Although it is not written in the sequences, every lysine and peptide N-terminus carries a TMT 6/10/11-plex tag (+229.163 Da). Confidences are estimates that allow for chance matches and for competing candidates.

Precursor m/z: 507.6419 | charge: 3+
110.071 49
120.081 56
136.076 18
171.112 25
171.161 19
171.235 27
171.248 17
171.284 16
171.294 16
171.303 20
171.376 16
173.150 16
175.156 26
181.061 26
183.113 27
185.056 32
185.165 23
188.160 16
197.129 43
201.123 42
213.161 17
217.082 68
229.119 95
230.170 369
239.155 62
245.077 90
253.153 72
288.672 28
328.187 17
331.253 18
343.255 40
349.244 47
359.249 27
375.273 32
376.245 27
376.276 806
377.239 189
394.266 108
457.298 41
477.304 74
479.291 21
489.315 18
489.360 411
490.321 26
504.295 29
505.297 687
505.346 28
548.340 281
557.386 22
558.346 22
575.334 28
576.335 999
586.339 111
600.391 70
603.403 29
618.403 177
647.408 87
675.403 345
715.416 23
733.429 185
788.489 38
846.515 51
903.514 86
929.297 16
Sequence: FQAVLDELK (high)
Theoretical neutral mass: 1519.9016 Da | Precursor mass error: +1.5 ppm | Bond coverage: 8 of 8 | From protein: Transcription initiation factor TFIID subunit 7 (TAF7, Q15545) | Neutral mass: 1519.904 Da
What each peak is: 376.28 is y1 +K; 489.36 is y2 +L; 618.40 is y3 +E; 733.43 is y4 +D; 846.52 is y5 +L; 377.24 is b1 +F; 505.30 is b2 +Q; 576.34 is b3 +A; 675.40 is b4 +V; 788.49 is b5 +L; 903.51 is b6 +D; 359.25 is y1-NH3; 600.39 is y3-H2O; 715.42 is y4-H2O; 349.24 is a1; 477.30 is a2; 548.34 is a3; 647.41 is a4; 171.11 is internal AV; 185.17 is internal VL-CO; 201.12 is internal LD-CO; 213.16 is internal VL; 217.08 is internal DE-CO; 229.12 is internal LD; 245.08 is internal DE; 328.19 is internal VLD; 120.08 is F immonium; 230.17 is whole tag

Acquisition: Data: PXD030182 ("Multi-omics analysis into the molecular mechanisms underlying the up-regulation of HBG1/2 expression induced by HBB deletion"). The biological material was derived from Homo sapiens. Conditions of this sample: strain: HUDEP2; material: cells; mixed conditions: wild type and HBB knockout. Protease for the digest: trypsin. Data were collected with HCD fragmentation on LTQ Orbitrap.